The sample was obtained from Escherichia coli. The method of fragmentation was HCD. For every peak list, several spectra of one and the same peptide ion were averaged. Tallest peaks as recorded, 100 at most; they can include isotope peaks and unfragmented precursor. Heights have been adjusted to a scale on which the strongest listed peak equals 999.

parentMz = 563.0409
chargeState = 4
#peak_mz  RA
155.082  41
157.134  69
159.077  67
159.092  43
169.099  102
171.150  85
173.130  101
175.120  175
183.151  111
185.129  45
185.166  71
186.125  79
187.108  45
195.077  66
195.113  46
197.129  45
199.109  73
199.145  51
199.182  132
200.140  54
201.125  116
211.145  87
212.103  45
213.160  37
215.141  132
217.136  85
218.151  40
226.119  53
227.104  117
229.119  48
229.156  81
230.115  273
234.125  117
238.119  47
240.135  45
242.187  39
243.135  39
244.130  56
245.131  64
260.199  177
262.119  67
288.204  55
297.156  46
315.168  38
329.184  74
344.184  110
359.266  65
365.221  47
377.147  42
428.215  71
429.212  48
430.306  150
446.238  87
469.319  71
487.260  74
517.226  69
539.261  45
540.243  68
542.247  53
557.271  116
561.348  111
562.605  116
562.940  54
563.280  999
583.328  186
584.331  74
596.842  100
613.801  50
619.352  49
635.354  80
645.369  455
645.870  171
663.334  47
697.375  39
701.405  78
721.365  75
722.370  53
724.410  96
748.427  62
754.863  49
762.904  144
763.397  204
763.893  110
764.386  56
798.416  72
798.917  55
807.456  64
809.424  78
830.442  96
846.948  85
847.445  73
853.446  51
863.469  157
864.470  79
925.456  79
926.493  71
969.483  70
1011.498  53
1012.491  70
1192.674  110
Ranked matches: {"GKENQPAMVRDVAEYMAVLK": 0.99}
Modified residues: none | Share of listed intensity explained: 24% | Source protein: Uncharacterized metal-dependent hydrolase YcfH (ycfH, P0AFQ7) | Location: 216-235 | Species: Escherichia coli
Ion assignments:
763.397 → y13++ M+1
260.199 → y2
430.306 → y4
762.904 → y13++
557.271 → b5
561.348 → y5
763.893 → y13++ M+2
169.099 → b2-NH3
724.410 → y6
846.948 → y15++
186.125 → b2
847.445 → y15++ M+1
798.416 → y14++
540.243 → b5-NH3
359.266 → y3
764.386 → y13++ M+3
798.917 → y14++ M+1
853.446 → y7
613.801 → b11++
754.863 → b14-NH3++
429.212 → b4
663.334 → b12++
297.156 → b3-H2O
539.261 → b5-H2O
697.375 → y12++
242.187 → y2-H2O
315.168 → b3